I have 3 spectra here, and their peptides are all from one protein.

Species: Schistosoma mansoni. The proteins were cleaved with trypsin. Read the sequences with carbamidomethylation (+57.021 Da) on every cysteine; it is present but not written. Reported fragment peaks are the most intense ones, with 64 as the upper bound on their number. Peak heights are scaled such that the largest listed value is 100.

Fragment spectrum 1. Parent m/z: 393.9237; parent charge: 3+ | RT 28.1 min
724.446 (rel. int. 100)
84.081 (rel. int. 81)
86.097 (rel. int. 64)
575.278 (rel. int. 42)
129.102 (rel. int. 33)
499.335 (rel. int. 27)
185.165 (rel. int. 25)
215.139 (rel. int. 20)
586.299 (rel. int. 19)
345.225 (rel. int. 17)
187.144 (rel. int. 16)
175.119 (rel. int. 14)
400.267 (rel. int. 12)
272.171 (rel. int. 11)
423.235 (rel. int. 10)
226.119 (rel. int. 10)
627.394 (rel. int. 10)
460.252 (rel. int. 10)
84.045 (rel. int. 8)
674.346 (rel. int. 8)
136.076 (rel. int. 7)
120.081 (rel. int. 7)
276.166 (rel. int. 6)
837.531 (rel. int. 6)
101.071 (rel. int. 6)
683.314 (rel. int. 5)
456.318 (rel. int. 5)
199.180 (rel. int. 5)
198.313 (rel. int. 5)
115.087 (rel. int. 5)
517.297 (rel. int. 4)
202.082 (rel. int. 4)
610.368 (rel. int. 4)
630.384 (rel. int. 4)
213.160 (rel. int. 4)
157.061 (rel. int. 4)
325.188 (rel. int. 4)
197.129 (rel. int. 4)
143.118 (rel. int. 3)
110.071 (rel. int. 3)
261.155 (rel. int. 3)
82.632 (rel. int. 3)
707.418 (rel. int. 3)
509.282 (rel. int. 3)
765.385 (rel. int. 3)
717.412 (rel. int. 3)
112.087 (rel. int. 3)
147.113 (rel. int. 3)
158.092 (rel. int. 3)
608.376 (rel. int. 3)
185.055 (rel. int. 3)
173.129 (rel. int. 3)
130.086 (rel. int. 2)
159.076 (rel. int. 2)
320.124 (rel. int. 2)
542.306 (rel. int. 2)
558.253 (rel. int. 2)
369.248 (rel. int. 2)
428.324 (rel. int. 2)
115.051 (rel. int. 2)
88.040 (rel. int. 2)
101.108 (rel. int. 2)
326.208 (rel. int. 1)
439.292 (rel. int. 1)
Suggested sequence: KTLIPQVKPR
ID confidence: 99%
Interpreted peaks:
175.119 y1
272.171 y2
400.267 y3
499.335 y4
627.394 y5
724.446 y6
837.531 y7
456.318 b4
158.092 y1-NH3
610.368 y5-NH3
707.418 y6-NH3
326.208 b3-NH3
439.292 b4-NH3
101.108 a1
428.324 a4
325.188 int PQV
84.045 immonium Q-NH3
84.081 immonium K-NH3
86.097 immonium L/I
101.071 immonium Q
112.087 immonium R-NH3

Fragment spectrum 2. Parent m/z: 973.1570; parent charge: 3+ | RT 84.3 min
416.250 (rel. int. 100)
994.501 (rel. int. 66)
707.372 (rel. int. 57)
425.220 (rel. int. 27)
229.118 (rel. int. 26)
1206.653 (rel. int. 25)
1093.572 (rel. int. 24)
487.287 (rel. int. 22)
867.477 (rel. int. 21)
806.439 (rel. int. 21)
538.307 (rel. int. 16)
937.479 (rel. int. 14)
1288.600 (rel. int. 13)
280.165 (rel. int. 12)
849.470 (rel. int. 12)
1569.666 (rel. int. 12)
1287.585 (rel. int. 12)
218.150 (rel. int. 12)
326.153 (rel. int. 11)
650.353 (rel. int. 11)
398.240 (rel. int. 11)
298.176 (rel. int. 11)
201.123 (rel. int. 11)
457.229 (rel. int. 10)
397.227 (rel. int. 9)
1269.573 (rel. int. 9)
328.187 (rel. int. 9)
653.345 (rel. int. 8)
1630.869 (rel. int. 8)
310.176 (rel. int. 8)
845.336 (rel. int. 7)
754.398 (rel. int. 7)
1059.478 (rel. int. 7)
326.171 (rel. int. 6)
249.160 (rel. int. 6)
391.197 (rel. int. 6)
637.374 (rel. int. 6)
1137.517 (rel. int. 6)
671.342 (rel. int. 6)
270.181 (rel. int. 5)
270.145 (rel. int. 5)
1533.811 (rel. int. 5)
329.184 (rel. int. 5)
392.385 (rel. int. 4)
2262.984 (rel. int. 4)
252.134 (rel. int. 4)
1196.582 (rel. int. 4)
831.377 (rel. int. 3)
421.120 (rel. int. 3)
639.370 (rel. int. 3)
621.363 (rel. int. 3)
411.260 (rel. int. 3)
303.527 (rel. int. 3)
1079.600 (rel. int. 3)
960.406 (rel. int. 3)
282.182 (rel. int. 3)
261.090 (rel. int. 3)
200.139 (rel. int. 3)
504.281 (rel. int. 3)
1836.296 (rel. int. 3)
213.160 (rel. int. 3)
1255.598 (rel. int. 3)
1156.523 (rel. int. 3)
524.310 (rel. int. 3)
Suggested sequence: EVVEPVTIMECPPMVIVGMVGYAPTAK
ID confidence: 99%
Interpreted peaks:
218.150 y2
416.250 y4
487.287 y5
650.353 y6
707.372 y7
806.439 y8
937.479 y9
994.501 y10
1093.572 y11
1206.653 y12
1533.811 y15
1630.869 y16
229.118 b2
328.187 b3
457.229 b4
653.345 b6
754.398 b7
867.477 b8
1287.585 b11
200.139 y2-H2O
398.240 y4-H2O
310.176 b3-H2O
849.470 b8-H2O
1269.573 b11-H2O
201.123 a2
213.160 int VI
252.134 int APT-H2O
261.090 int ME
270.145 int APT
270.181 int IVG
280.165 int PVT-H2O
298.176 int PVT
326.153 int PPM
326.171 int VEP
391.197 int VGYA
411.260 int PVTI
421.120 int MEC
425.220 int PPMV
538.307 int PPMVI
637.374 int PPMVIV
671.342 int PVTIME

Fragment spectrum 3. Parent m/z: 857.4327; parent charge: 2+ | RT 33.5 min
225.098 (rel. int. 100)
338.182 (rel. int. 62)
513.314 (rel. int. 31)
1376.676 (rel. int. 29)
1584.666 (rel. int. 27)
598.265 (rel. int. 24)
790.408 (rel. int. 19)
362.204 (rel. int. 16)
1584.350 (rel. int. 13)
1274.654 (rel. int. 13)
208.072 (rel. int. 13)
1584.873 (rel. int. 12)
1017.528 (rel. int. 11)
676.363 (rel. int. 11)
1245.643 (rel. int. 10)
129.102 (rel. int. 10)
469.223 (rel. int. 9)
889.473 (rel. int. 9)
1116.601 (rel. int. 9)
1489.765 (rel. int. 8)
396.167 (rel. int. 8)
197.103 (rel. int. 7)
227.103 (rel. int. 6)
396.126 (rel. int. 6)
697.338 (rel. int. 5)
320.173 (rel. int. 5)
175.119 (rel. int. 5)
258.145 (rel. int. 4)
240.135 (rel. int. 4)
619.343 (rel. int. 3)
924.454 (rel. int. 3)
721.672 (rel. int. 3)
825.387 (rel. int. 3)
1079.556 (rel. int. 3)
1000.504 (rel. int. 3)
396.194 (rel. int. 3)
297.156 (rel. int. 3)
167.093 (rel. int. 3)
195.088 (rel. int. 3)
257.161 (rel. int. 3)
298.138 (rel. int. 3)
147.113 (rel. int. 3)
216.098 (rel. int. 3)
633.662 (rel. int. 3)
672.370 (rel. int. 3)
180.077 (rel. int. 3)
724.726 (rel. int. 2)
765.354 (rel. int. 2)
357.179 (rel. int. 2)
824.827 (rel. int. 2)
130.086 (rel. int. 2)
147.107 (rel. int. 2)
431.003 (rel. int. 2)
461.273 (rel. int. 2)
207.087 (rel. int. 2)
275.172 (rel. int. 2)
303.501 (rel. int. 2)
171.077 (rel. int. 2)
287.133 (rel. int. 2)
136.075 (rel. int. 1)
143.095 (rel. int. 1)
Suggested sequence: SHIMEVQVNGGTVSQK
ID confidence: 99%
Interpreted peaks:
147.113 y1
275.172 y2
362.204 y3
461.273 y4
619.343 y6
676.363 y7
790.408 y8
889.473 y9
1017.528 y10
1116.601 y11
1245.643 y12
1376.676 y13
1489.765 y14
225.098 b2
338.182 b3
469.223 b4
598.265 b5
697.338 b6
825.387 b7
924.454 b8
129.102 y1-H2O
130.086 y1-NH3
257.161 y2-H2O
258.145 y2-NH3
1000.504 y10-NH3
207.087 b2-H2O
320.173 b3-H2O
197.103 a2
216.098 int SQ
357.179 int EVQ

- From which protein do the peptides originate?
  Putative 60s ribosomal protein L3 (A0A3Q0KFH7).

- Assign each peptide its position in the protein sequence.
  EVVEPVTIMECPPMVIVGMVGYAPTAK (71-97), SHIMEVQVNGGTVSQK (178-193), KTLIPQVKPR (365-374).

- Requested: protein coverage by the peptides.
  Sequence coverage: 53/419 residues, 13%.